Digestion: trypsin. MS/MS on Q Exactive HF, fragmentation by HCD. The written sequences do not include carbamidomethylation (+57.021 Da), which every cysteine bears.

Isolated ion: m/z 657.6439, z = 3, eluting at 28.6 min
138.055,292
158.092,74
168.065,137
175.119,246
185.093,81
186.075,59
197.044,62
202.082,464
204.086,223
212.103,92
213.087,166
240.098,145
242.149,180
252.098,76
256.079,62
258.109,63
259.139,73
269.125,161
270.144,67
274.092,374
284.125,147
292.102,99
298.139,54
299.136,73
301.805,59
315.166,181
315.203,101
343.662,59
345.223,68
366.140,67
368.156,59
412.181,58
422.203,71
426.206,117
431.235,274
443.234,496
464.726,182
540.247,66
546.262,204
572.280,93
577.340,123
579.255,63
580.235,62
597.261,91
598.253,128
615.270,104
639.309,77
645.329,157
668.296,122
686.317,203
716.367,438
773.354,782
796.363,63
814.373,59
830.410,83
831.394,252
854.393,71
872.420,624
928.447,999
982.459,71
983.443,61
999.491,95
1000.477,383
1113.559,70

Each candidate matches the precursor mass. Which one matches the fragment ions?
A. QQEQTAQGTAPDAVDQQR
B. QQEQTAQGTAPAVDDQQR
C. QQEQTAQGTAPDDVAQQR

Choice A, QQEQTAQGTAPDAVDQQR. b and y ions matched to peaks: 12 for A, 10 for B and 10 for C.

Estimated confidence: 0.99
Annotated peaks:
y1-NH3: 158.09
y1: 175.12
b2-NH3: 240.10
internal TAP: 270.14
internal APD: 284.13
b3-H2O: 368.16
y3: 431.24
y8²⁺: 464.73
y4: 546.26
b5-H2O: 597.26
b5-NH3: 598.25
b5: 615.27
y5: 645.33
b6-H2O: 668.30
b6: 686.32
y6: 716.37
b7-H2O: 796.36
b7: 814.37
y7: 831.39
y8: 928.45
y9-NH3: 982.46
y9: 999.49